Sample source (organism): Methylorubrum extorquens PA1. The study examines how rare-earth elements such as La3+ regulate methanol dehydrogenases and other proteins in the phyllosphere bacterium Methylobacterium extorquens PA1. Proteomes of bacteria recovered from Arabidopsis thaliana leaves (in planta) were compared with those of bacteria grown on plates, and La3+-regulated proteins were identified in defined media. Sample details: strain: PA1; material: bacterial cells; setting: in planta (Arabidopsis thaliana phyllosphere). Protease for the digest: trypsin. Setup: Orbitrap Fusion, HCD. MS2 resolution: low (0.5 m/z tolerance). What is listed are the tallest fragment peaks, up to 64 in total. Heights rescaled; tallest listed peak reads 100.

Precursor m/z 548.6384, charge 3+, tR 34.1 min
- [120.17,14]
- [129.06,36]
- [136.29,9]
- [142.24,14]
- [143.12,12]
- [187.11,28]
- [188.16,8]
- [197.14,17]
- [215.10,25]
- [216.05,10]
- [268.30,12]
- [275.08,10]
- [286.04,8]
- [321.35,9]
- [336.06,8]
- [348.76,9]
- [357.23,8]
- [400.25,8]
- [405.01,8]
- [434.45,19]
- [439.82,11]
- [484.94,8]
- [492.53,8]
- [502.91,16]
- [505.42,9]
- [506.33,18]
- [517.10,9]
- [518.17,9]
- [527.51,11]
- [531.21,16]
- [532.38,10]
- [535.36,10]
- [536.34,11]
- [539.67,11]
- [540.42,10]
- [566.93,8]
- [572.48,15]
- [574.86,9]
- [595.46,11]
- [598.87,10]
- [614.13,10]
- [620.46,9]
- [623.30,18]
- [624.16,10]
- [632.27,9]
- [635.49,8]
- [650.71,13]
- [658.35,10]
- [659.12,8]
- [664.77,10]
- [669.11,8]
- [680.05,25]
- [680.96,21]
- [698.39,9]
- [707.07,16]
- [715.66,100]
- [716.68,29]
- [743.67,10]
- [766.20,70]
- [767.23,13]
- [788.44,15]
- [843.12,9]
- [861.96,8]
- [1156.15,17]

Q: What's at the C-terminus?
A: Lysine, K.

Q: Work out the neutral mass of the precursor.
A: Subtract 1.00728 from the m/z and multiply the result by 3: 1642.893 Da.

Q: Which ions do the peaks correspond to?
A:
y1-H2O	129.06
a2	187.11
b2-H2O	197.14
b2	215.10
y2	275.08
b3	286.04
y9^2 or y4	517.10
y11^2	623.30
y5	632.27
y12^2	680.05
y13^2	715.66
y14^2	766.20
y7	788.44

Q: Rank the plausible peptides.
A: LTALGRDEVGDELKK
Posterior probability: 0.99

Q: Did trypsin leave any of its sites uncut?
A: Missed cleavage count: 2; located after R6 and K14.

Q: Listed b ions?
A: b2 and b3.

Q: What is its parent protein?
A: DNA gyrase subunit A (gyrA, A0A1P8QMZ6), residues 468 to 482.